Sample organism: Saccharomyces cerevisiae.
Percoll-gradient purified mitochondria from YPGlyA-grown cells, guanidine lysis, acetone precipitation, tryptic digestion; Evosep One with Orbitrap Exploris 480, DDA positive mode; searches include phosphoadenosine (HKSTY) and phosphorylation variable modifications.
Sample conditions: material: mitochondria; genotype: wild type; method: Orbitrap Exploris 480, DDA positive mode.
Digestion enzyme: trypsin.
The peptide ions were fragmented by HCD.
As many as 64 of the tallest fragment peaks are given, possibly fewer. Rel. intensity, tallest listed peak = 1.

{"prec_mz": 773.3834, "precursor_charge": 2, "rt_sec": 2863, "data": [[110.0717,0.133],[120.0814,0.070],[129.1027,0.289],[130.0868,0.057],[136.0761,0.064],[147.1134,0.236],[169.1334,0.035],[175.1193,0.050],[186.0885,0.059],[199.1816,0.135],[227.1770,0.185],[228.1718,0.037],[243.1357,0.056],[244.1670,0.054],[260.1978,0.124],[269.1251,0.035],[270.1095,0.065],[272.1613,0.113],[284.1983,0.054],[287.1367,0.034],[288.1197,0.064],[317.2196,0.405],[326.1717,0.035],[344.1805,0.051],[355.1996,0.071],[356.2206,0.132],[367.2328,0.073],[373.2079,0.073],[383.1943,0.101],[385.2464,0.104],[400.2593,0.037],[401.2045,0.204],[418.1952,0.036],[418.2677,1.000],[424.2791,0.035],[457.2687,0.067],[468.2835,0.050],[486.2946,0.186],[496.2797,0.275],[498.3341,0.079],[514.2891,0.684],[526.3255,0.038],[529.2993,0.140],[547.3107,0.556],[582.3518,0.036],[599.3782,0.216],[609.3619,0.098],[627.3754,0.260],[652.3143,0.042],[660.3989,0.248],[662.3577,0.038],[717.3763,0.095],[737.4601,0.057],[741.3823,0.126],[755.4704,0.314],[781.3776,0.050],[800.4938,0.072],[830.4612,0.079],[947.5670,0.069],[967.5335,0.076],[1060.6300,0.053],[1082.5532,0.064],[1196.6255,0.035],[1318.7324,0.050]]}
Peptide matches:
1. NATLDHITNM(+15.99)IMR | 0.50
2. NATLDHITNMIM(+15.99)R | 0.40
Too few site-determining ions to place the modification firmly.
From protein: Small ribosomal subunit protein uS7m (RSM7, P47150)
Organism: Saccharomyces cerevisiae
Matched peaks (first sequence): 175.1193 (y1) | 781.3776 (y6) | 186.0885 (b2) | 287.1367 (b3) | 652.3143 (b6) | 383.1943 (b7^2) | 717.3763 (y6-CH4SO) | 830.4612 (y7-CH4SO) | 1082.5532 (y9-CH4SO) | 269.1251 (b3-H2O) | 270.1095 (b3-NH3) | 741.3823 (precursor-CH4SO^2) | 110.0717 (Imm-H)